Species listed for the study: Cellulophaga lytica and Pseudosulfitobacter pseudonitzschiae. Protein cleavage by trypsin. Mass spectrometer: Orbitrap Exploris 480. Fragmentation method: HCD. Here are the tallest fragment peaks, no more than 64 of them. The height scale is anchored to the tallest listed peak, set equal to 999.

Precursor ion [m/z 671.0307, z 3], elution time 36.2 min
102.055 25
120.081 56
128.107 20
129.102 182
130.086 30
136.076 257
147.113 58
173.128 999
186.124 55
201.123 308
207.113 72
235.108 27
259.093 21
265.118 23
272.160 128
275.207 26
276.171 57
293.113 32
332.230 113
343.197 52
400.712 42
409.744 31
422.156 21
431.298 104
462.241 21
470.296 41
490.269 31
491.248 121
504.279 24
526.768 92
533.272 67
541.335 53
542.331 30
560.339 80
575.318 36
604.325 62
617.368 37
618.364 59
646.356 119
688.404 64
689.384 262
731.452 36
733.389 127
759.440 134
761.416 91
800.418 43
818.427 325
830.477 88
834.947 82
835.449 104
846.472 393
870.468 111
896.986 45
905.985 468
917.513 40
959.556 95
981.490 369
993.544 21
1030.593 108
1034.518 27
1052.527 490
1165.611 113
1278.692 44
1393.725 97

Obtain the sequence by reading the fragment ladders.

The neutral mass is 2010.070 Da for the 3+ precursor at m/z 671.0307.

y ions: C-terminus first, starting mass water plus a proton (19.018):
y1 147.113: +128.095 = K
y2 275.207: +128.094 = K
y3 332.230: +57.023 = G
y4 431.298: +99.068 = V
y5 560.339: +129.041 = E
y6 689.384: +129.045 = E
y7 818.427: +129.043 = E
y8 981.490: +163.063 = Y
y9 1052.527: +71.037 = A
y10 1165.611: +113.084 = L/I
y11 1278.692: +113.081 = L/I
y12 1393.725: +115.033 = D
Interval from the last y ion to the full peptide (MH+): 617.35 = residues left unassigned

b series, read from the N-terminus, beginning at a proton (1.007):
b2 201.123: +200.116 = a gap that could be L/I + S, or T + V
b3 272.160: +71.037 = A
b4 343.197: +71.037 = A
b5 490.269: +147.072 = F
b6 618.364: +128.095 = K
b7 733.389: +115.025 = D
b8 846.472: +113.083 = L/I
b9 959.556: +113.084 = L/I
b10 1030.593: +71.037 = A

These singly charged ions give only part of the sequence: (200.116 Da)AAFKDLLAYEEEVGKK. Any L could be I.

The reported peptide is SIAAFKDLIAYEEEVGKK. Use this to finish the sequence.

SI accounts for the 200.116 gap (calc. 200.116).
Its calculated mass is 2010.067 Da, and the precursor gives 2010.070.

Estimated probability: 99%
Fragment assignments:
102.055 E immonium
120.081 F immonium
129.102 y1-H2O
130.086 y1-NH3
136.076 Y immonium
147.113 y1
173.128 a2
186.124 int. GK
201.123 b2
207.113 int. AY-CO
235.108 int. AY
259.093 int. EE
265.118 int. YE-CO
272.160 b3
275.207 y2
276.171 int. FK
293.113 int. YE
332.230 y3
343.197 b4
400.712 y7-H2O++
422.156 int. YEE
431.298 y4
470.296 int. KDLI
490.269 b5
491.248 y8++
504.279 int. FKDL
526.768 y9++
542.331 y5-H2O
560.339 y5
604.325 y16+++
618.364 b6
689.384 y6
733.389 b7
761.416 y13++
800.418 y7-H2O
818.427 y7
834.947 y14++
835.449 y14++ 13C
846.472 b8
870.468 y15++
896.986 y16-H2O++
905.985 y16++
959.556 b9
981.490 y8
1030.593 b10
1034.518 y9-H2O
1052.527 y9
1165.611 y10
1278.692 y11
1393.725 y12